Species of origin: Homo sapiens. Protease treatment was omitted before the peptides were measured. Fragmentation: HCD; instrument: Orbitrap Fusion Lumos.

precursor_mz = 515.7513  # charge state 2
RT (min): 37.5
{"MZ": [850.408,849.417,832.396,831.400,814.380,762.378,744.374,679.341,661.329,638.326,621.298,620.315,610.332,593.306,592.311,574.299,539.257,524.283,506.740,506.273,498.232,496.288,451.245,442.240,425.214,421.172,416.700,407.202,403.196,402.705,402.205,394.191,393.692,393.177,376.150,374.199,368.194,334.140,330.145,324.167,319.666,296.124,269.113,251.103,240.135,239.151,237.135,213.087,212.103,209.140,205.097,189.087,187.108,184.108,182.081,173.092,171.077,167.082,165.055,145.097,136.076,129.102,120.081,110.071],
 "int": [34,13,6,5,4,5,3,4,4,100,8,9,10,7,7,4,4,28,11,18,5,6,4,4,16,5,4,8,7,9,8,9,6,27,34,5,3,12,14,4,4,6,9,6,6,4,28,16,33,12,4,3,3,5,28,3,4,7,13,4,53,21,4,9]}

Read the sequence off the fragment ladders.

At charge 2+, a precursor m/z of 515.7513 gives a neutral mass of 1029.488 Da.

y ions: C-terminus first, starting mass water plus a proton (19.018):
y1 182.081: +163.063 = Y
y2 296.124: +114.043 = N
y3 393.177: +97.053 = P
Whole peptide (MH+) minus the last y ion: 637.32 = a gap that this step does not resolve

b-ion series, N-terminus onward, starting at 1.007 (a proton):
b2 237.135: +236.128 = a gap, perhaps H + V
b3 324.167: +87.032 = S
b4 425.214: +101.047 = T
b5 524.283: +99.069 = V
b6 638.326: +114.043 = N
b8 849.417: +211.091 = a gap, perhaps N + P
From the last b ion to the whole peptide (MH+ - H2O): 163.07 = Y

That gives (236.128 Da)STVNPNY; these steps do not settle the rest.

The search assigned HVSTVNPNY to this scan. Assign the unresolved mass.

HV weighs 236.127, for the gap of 236.128.
Its calculated mass is 1029.488 Da, and the precursor gives 1029.488.

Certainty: 0.99
Ions assigned:
| m/z | ion |
|---|---|
| 638.326 | b6 |
| 136.076 | imm Y |
| 376.150 | y3-NH3 |
| 212.103 | int(NP) |
| 237.135 | b2 |
| 182.081 | y1 |
| 524.283 | b5 |
| 393.177 | y3 |
| 506.273 | b5-H2O |
| 425.214 | b4 |
| 849.417 | b8 |
| 209.140 | a2 |
| 610.332 | a6 |
| 110.071 | imm H |
| 620.315 | b6-H2O |
| 621.298 | b6-NH3 |
| 407.202 | b4-H2O |
| 496.288 | a5 |
| 296.124 | y2 |
| 832.396 | b8-NH3 |
| 184.108 | int(NP-CO) |
| 171.077 | int(ST-H2O) |
| 324.167 | b3 |
| 416.700 | b8-NH3^2 |
| 319.666 | b6^2 |
| 187.108 | int(VS) |
| 368.194 | b7^2 |
| 189.087 | int(ST) |